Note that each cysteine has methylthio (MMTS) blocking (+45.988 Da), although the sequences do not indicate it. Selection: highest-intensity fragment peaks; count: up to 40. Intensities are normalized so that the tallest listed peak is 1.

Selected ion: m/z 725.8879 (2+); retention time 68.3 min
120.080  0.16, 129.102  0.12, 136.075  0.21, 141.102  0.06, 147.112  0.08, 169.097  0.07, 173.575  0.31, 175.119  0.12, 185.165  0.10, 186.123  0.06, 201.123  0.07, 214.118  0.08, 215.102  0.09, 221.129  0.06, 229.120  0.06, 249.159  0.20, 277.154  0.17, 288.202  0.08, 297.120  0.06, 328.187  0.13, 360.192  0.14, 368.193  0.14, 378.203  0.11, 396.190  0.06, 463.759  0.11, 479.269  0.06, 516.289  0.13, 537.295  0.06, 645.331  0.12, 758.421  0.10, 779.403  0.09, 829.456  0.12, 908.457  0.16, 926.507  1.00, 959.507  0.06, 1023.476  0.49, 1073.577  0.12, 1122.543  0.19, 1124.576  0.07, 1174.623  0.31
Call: IYTFPALEGGLNR
P(correct): 0.99
PTMs: none | Chemical formula: C67H103N17O19 | Calculated monoisotopic mass: 1449.7616 Da | Cleavages seen: 8 of 12 | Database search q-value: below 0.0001 | Species: Mus musculus | Residues the ladder does not order: I1-Y2, G9-N12
Explained peaks:
- immonium F, 120.08
- immonium Y, 136.08
- int PA-CO, 141.10
- int PA, 169.10
- y1, 175.12
- a2, 249.16
- b2, 277.15
- b3-H2O, 360.19
- b3, 378.20
- y9++, 463.76
- y5, 516.29
- y10++, 537.30
- y6, 645.33
- y7, 758.42
- y8, 829.46
- y9, 926.51
- y10, 1073.58
- y11, 1174.62
Further peaks fit a co-eluting peptide: VDLVDENFTELR (2+, m/z 725.36): b2 215.10, y2 288.20, b3 328.19, y6 779.40, y8 1023.48, y9 1122.54

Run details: The sample was taken from Mus musculus. Sample conditions: material: lacrimal gland; strain: NOR/LtJ (NOD-derived); health: Sjögren's disease model (dry eye); time: 38 weeks of age; extract: urea lysate, S-Trap tryptic digest. Proteins were cut into peptides with trypsin. The instrument in this experiment was Orbitrap Fusion ETD; ions were fragmented by HCD.